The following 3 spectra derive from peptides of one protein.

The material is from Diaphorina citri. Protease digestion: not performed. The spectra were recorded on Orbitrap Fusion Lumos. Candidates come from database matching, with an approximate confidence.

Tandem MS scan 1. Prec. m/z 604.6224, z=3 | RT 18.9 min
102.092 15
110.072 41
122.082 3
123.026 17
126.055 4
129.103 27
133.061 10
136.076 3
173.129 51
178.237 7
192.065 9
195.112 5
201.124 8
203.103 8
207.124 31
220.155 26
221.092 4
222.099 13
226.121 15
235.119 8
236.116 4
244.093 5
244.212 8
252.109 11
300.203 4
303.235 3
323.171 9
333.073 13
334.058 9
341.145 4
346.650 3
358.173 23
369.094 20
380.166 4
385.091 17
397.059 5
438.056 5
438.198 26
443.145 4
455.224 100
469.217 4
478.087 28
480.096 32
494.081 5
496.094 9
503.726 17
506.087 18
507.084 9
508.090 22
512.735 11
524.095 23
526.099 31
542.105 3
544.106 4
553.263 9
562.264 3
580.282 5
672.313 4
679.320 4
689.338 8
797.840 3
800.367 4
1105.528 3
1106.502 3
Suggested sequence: SINHQYGHSVPHPPQN - 99%
Identified fragments:
imm. H 110.072
y1 133.061
imm. Y 136.076
a2 173.129
int PP 195.112
b2 201.124
int PH-CO 207.124
int YG 221.092
int PH 235.119
y2-NH3 244.093
int NH 252.109
int PPQ 323.171
y3-NH3 341.145
y3 358.173
int NHQ 380.166
y4-NH3 438.198
y4 455.224
b8++ 469.217
b9-H2O++ 503.726
b9++ 512.735
b10-H2O++ 553.263
b10++ 562.264
b5 580.282
y6-NH3 672.313
b12++ 679.320
y6 689.338
b7 800.367
b10-H2O 1105.528
b10-NH3 1106.502

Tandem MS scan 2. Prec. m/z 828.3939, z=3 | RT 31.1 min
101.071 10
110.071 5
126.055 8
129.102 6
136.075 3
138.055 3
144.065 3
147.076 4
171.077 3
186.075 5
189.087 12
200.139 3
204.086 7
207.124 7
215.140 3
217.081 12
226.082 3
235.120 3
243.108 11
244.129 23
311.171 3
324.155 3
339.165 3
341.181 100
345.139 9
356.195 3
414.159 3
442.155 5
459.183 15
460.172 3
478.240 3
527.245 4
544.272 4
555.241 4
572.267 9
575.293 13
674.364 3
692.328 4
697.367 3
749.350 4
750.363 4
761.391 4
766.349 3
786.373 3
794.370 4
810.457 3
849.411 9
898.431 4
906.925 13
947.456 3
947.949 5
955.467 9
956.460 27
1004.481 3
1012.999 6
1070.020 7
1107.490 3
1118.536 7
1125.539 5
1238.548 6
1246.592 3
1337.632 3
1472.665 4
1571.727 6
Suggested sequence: SEQNIVDSINHQYGHSVPHPPQ - 99%
Identified fragments:
imm. Q 101.071
imm. H 110.071
imm. Y 136.075
y1 147.076
a2 189.087
int PH-CO 207.124
b2 217.081
int PH 235.120
int QN 243.108
y2 244.129
y3-NH3 324.155
y3 341.181
b3 345.139
int QNI 356.195
b4-NH3 442.155
b4 459.183
y4 478.240
a5 544.272
b5-NH3 555.241
b5 572.267
y5 575.293
y6 674.364
y12++ 692.328
y13++ 749.350
y7 761.391
y15++ 849.411
y16++ 906.925
y17-H2O++ 947.456
y17-NH3++ 947.949
y9 955.467
y17++ 956.460
y18-NH3++ 1004.481
y18++ 1012.999
y19++ 1070.020
y10 1118.536
y20-NH3++ 1125.539
y11 1246.592

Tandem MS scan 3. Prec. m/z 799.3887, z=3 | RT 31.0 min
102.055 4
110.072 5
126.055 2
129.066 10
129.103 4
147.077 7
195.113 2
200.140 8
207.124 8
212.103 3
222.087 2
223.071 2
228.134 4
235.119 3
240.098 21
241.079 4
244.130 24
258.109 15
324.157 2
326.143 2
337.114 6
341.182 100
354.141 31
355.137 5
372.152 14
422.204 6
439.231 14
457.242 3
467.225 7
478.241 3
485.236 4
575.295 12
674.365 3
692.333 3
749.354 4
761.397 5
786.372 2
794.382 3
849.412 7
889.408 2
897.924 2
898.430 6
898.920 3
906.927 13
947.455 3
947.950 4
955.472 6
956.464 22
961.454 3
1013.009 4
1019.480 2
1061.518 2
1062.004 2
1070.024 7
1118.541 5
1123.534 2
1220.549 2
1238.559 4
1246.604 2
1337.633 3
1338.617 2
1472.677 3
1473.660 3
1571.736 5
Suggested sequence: EQNIVDSINHQYGHSVPHPPQ - 99%
Identified fragments:
a1 102.055
imm. H 110.072
y1-H2O 129.066
y1 147.077
int PP 195.113
int NI-CO 200.140
int PH-CO 207.124
int NI 228.134
int PH 235.119
b2-H2O 240.098
b2-NH3 241.079
y2 244.130
b2 258.109
y3-NH3 324.157
y3 341.182
b3-H2O 354.141
b3 372.152
a4 457.242
b4-H2O 467.225
y4 478.241
b4 485.236
y5 575.295
y6 674.365
y12++ 692.333
y13++ 749.354
y7 761.397
b7 786.372
y15++ 849.412
y16-H2O++ 897.924
y16++ 906.927
y17-H2O++ 947.455
y17-NH3++ 947.950
y9 955.472
y17++ 956.464
y18++ 1013.009
b18-H2O++ 1019.480
y19-NH3++ 1061.518
y19++ 1070.024
y10 1118.541
y11 1246.604

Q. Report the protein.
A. PDZ and LIM domain protein 3 isoform X1 (LOC103517780, A0A1S3DG36).

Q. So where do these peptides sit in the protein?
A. SEQNIVDSINHQYGHSVPHPPQ (254-275), EQNIVDSINHQYGHSVPHPPQ (255-275), SINHQYGHSVPHPPQN (261-276).

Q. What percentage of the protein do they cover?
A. Residue count: 23 covered of 388 total (6%).